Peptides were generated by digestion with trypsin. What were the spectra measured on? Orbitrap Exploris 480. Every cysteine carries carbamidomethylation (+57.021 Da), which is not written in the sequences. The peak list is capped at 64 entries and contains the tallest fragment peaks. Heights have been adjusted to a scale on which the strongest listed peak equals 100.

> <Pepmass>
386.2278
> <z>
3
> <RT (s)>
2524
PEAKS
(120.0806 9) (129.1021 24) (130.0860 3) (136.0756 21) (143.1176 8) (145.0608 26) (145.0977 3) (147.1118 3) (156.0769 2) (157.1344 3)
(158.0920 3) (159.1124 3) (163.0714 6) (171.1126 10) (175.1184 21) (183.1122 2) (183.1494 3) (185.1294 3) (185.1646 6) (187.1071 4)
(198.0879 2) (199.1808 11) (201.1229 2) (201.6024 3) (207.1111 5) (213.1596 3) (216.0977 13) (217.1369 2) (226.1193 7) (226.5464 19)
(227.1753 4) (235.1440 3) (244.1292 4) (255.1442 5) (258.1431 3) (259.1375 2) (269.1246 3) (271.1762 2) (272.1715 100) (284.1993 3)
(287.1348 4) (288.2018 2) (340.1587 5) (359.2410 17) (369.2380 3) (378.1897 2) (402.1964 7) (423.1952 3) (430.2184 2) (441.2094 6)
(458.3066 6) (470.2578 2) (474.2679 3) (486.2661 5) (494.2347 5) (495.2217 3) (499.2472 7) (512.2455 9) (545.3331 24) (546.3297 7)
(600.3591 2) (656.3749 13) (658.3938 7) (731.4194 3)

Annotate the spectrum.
[(175.1184, "y1 +R"), (288.2018, "y2 +L"), (359.2410, "y3 +A"), (458.3066, "y4 +V"), (545.3331, "y5 +S"), (402.1964, "b4"), (201.6024, "b4++"), (499.2472, "b5 +P"), (158.0920, "y1-NH3"), (271.1762, "y2-NH3"), (369.2380, "y7-H2O++"), (470.2578, "y9-H2O++"), (183.1122, "b2-NH3")]

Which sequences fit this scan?
AKSDPLSVALR
Estimated confidence: 99%
Alternative assignments: none in contention

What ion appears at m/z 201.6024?
It is b4++ at m/z 201.6024: the first 4 residues (AKSD), charge 2+.